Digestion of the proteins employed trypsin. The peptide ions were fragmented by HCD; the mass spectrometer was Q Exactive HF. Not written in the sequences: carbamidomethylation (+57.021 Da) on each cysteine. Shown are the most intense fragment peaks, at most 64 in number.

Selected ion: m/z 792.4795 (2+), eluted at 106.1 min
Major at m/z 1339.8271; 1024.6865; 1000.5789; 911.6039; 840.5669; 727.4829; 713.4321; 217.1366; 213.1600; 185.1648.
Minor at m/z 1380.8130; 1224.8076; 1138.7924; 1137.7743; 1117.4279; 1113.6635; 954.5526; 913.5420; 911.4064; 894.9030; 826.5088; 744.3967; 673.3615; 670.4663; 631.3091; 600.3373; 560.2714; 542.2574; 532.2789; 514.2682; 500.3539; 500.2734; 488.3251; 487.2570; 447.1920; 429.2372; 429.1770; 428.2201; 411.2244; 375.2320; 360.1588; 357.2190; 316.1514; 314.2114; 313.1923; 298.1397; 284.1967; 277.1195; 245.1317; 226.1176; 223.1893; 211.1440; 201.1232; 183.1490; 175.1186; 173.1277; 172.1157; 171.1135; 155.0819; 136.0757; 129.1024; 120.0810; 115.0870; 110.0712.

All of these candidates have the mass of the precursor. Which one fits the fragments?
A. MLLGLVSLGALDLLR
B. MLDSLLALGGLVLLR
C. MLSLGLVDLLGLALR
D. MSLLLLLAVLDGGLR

Answer: B, MLDSLLALGGLVLLR. For the b and y ions, the match counts are 3 for A, 16 for B, 3 for C and 2 for D.

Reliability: high
Assigned peaks: [(175.1186, "y1"), (500.3539, "y4"), (670.4663, "y6"), (727.4829, "y7"), (840.5669, "y8"), (911.6039, "y9"), (1024.6865, "y10"), (1137.7743, "y11"), (1224.8076, "y12"), (1339.8271, "y13"), (245.1317, "b2"), (360.1588, "b3"), (447.1920, "b4"), (560.2714, "b5"), (673.3615, "b6"), (744.3967, "b7"), (429.1770, "b4-18"), (542.2574, "b5-18"), (217.1366, "a2"), (532.2789, "a5"), (171.1135, "internal LG"), (173.1277, "internal SL-28"), (185.1648, "internal LV-28"), (201.1232, "internal SL"), (213.1600, "internal LV"), (298.1397, "internal LDS-18"), (316.1514, "internal LDS"), (429.2372, "internal LDSL")]